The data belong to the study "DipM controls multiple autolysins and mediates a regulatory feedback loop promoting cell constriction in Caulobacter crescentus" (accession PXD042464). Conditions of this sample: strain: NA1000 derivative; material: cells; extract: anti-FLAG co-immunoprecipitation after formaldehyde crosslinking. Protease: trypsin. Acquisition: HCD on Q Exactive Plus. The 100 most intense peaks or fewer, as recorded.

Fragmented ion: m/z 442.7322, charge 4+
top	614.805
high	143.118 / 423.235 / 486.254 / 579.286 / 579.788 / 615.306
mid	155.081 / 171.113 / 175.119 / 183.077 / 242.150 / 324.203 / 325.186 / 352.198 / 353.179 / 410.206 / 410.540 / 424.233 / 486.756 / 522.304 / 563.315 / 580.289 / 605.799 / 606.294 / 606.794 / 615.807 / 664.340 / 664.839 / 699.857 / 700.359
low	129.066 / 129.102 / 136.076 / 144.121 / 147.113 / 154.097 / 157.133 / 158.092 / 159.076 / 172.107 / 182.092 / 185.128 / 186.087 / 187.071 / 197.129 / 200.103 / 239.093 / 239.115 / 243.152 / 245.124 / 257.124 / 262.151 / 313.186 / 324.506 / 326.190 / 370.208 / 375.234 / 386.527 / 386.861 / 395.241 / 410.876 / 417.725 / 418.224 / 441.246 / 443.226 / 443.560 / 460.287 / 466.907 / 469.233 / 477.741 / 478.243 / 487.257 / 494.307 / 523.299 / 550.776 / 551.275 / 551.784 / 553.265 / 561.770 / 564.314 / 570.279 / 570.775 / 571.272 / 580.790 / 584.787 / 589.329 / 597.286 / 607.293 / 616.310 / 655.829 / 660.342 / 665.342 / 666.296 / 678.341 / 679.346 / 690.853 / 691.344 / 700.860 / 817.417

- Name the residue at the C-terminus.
  Arginine, i.e. R.

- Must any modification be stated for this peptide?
  None to report.

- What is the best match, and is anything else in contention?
  QAGLAVAGEHRDSTLSR, 99%

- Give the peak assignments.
  614.805 -> y11 2+, 615.306 -> y11 2+ M+1, 579.286 -> y10 2+, 143.118 -> GL-CO internal, 486.254 -> y8 2+, 579.788 -> y10 2+ M+1, 423.235 -> b5-H2O, 615.807 -> y11 2+ M+2, 171.113 -> GL internal, 664.340 -> y12 2+, 699.857 -> y13 2+, 486.756 -> y8 2+ M+1, 352.198 -> b4-H2O, 410.206 -> y11 3+, 700.359 -> y13 2+ M+1, 242.150 -> AGL internal, 664.839 -> y12 2+ M+1, 175.119 -> y1, 606.294 -> y11-NH3 2+, 580.289 -> y10 2+ M+2, 563.315 -> y5, 183.077 -> b2-NH3, 353.179 -> b4-NH3, 522.304 -> b6-H2O, 410.540 -> y11 3+ M+1, 605.799 -> y11-H2O 2+, 606.794 -> y11-NH3 2+ M+1, 550.776 -> y9 2+, 172.107 -> a2, 570.775 -> y10-NH3 2+, 678.341 -> y6, 386.527 -> y10 3+, 477.741 -> y8-NH3 2+, 239.115 -> b3-H2O, 551.275 -> y9 2+ M+1, 487.257 -> y8 2+ M+2, 200.103 -> b2, 700.860 -> y13 2+ M+2, 665.342 -> y12 2+ M+2, 262.151 -> y2, 182.092 -> b2-H2O, 616.310 -> y11 2+ M+3, 158.092 -> y1-NH3, 144.121 -> GL-CO internal M+1, 570.279 -> y10-H2O 2+, 466.907 -> y13 3+, 245.124 -> y2-NH3, 313.186 -> AGLA internal, 324.506 -> y8 3+, 386.861 -> y10 3+ M+1, 375.234 -> y3, 129.066 -> AG internal, 607.293 -> y11-NH3 2+ M+2, 417.725 -> y7 2+, 157.133 -> LA-CO internal, 655.829 -> y12-NH3 2+, 410.876 -> y11 3+ M+2, 571.272 -> y10-NH3 2+ M+1, 478.243 -> y8-NH3 2+ M+1, 159.076 -> GE-CO internal, 370.208 -> b4, 580.790 -> y10 2+ M+3, 185.128 -> LA internal, 679.346 -> y6 M+1, 817.417 -> y7-NH3, 564.314 -> y5 M+1, 257.124 -> b3, 418.224 -> y7 2+ M+1, 691.344 -> y13-NH3 2+, 690.853 -> y13-H2O 2+, 243.152 -> AGL internal M+1, 187.071 -> GE internal

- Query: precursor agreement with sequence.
  m/z (calc) = 442.7329; error = -1.5 ppm.

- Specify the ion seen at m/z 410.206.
  The peak at m/z 410.206 is y11 3+: the last 11 residues (AGEHRDSTLSR), charge 3+.

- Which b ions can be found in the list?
  b2, b3 and b4.

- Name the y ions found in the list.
  y1, y2, y3, y5, y6, y7, y8, y9, y10, y11, y12 and y13.